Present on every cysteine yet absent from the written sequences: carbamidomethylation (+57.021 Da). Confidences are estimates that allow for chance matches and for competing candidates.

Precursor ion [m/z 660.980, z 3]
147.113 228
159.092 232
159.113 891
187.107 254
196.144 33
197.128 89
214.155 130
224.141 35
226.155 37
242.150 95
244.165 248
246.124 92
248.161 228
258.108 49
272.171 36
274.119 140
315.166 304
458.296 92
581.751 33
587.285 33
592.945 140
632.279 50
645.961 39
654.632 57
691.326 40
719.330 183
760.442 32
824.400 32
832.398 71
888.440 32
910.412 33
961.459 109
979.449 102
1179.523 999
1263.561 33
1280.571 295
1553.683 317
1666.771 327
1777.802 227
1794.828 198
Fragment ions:
147.113	y1
159.092	Imm-W
159.113	a2
187.107	b2
214.155	internal QL-CO
242.150	internal QL
246.124	internal SW-CO
248.161	y2
274.119	internal SW
315.166	b3
458.296	y4
581.751	y11-NH3++
632.279	y12-NH3++
1179.523	y11
1280.571	y12
1553.683	y14
1666.771	y15
1777.802	y16-NH3
1794.828	y16
Proposed peptide: SVQLSWTPGDDNNSPITK + a sodium ion in place of a proton (+21.982 Da) (site open) [highly likely]
Taxon: Homo sapiens | Observed mass: 1979.918 Da

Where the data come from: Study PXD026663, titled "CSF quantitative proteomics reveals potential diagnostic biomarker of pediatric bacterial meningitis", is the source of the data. Source species: Homo sapiens. For digestion, trypsin was used. The peptides were measured on Q Exactive. Where isotope peaks gave a fragment's charge, it was converted to its singly charged m/z.